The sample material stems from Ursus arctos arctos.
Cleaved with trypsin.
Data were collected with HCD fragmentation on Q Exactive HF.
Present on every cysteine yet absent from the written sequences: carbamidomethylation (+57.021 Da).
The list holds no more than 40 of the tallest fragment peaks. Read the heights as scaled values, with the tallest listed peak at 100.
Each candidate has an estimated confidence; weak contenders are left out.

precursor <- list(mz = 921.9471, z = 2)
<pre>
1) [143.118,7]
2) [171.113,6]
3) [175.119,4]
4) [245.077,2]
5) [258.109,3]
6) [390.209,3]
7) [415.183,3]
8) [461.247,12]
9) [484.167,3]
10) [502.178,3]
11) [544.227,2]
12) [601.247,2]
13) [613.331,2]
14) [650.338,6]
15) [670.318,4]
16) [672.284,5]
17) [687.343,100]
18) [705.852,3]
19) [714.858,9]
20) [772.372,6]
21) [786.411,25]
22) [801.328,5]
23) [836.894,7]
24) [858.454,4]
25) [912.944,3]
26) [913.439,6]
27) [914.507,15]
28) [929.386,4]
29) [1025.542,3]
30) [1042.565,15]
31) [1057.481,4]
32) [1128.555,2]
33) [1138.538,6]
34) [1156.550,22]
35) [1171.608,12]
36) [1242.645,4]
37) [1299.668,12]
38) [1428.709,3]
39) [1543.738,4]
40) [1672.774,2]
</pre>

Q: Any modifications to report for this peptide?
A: The answer is no.

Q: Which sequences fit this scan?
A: AVEDEGAEQKVPEATNR
Est. probability: 99%

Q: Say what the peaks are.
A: 143.118 = a2; 171.113 = b2; 175.119 = y1; 245.077 = internal ED; 258.109 = internal EQ; 390.209 = y3; 415.183 = b4; 461.247 = y4; 544.227 = b5; 601.247 = b6; 650.338 = y12++; 670.318 = y6-NH3; 672.284 = b7; 687.343 = y6; 705.852 = y13-H2O++; 714.858 = y13++; 772.372 = y14++; 786.411 = y7; 801.328 = b8; 836.894 = y15++; 912.944 = precursor-H2O++; 913.439 = precursor-NH3++; 914.507 = y8; 929.386 = b9; 1025.542 = y9-NH3; 1042.565 = y9; 1057.481 = b10; 1128.555 = a11; 1138.538 = b11-H2O; 1156.550 = b11; 1171.608 = y10; 1242.645 = y11; 1299.668 = y12; 1428.709 = y13; 1543.738 = y14; 1672.774 = y15

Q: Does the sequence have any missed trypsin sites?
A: Cleavage did not occur after K10; the total is 1.

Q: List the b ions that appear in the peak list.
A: b2, b4, b5, b6, b7, b8, b9, b10 and b11.